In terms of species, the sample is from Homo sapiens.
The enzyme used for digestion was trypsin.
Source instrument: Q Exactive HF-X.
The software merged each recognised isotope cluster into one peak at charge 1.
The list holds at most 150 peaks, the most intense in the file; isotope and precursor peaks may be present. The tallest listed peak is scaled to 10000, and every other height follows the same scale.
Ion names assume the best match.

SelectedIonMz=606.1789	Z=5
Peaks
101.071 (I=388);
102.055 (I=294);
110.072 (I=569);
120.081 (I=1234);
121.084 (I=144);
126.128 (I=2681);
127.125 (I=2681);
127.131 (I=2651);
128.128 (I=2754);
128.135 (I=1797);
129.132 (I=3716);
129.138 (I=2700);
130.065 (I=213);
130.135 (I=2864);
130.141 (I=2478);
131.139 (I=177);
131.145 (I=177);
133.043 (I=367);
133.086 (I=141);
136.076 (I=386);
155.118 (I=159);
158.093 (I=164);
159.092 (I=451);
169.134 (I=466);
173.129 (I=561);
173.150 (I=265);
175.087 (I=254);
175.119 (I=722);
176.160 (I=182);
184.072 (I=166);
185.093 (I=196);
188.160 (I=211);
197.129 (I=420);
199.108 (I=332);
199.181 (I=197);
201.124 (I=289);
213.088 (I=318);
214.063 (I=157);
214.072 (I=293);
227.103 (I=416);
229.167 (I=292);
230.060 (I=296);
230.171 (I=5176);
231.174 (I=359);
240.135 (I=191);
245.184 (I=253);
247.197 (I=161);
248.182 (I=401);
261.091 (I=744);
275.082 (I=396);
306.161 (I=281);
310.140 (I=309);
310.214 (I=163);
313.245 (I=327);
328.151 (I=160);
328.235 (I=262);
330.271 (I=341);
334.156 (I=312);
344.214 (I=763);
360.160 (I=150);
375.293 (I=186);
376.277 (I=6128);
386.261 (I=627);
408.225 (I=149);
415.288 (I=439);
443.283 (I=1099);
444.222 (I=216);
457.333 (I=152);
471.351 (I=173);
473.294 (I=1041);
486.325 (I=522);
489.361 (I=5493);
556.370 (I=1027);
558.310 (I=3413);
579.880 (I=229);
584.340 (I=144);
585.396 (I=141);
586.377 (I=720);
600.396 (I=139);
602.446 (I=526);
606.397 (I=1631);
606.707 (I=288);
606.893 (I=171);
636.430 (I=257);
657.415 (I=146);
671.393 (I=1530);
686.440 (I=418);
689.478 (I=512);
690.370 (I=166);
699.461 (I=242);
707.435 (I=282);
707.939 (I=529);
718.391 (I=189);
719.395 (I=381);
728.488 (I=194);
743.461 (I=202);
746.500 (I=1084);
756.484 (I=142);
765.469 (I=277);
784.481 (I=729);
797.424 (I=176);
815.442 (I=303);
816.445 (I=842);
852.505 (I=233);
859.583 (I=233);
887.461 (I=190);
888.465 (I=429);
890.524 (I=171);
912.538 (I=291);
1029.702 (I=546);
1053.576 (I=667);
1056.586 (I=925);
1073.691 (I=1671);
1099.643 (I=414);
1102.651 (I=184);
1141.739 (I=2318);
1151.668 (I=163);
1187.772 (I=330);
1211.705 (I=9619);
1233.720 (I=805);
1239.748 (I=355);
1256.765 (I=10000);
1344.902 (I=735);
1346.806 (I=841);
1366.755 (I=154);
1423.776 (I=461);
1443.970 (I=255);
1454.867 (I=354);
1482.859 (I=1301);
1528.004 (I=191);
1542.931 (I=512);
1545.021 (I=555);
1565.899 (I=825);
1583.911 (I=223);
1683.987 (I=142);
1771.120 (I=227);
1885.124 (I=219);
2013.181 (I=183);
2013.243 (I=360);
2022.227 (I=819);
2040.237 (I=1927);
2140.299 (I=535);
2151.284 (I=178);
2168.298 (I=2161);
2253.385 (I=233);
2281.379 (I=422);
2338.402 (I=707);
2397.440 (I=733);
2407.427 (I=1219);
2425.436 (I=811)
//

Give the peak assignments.
y1 at 376.28, y2 at 489.36, y2^2+ at 245.18, y3 at 602.45, y4 at 689.48, y5 at 746.50, y6 at 859.58, y8 at 1344.90, y9 at 1443.97, y10 at 1545.02, y12 at 1771.12, b1 at 344.21, b2 at 443.28, b3 at 558.31, b4 at 671.39, b5 at 784.48, b6 at 1141.74, b7 at 1256.77, b9 at 1482.86, b10 at 1583.91, b12 at 2040.24, b13 at 2168.30, b14 at 2281.38, b15 at 2338.40, b16 at 2425.44, y2-H2O at 471.35, y5-H2O at 728.49, y10-NH3 at 1528.00, b7-NH3 at 1239.75, b10-H2O at 1565.90, b12-H2O at 2022.23, b13-NH3 at 2151.28, b16-H2O at 2407.43, a2 at 415.29, a5 at 756.48, a9 at 1454.87, a13 at 2140.30, a14 at 2253.39, a16 at 2397.44, TV-CO internal at 173.13, DP-CO internal at 185.09, PE-CO internal at 199.11, TV internal at 201.12, DP internal at 213.09, PE internal at 227.10, PET-H2O internal at 310.14, PET internal at 328.15, VK[TMT6plex] internal at 457.33, K[TMT6plex]D internal at 473.29, K[TMT6plex]Q internal at 486.33, VK[TMT6plex]Q internal at 585.40, LK[TMT6plex]D internal at 586.38, TVK[TMT6plex]Q internal at 686.44, DILK[TMT6plex] internal at 699.46, PETVK[TMT6plex]Q internal at 912.54, Imm-Q at 101.07, Imm-E at 102.06, intact tag at 230.17, tag reporter at 126.13, tag reporter at 127.13, tag reporter at 127.13, tag reporter at 128.13, tag reporter at 128.14, tag reporter at 129.13, tag reporter at 129.14, tag reporter at 130.14, tag reporter at 130.14, tag reporter at 131.14, tag reporter at 131.15, intact tag M+1 at 231.17

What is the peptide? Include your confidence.
[TMT6plex]-NVDILK[TMT6plex]DPETVK[TMT6plex]QLGSILK[TMT6plex]
Posterior probability: 99%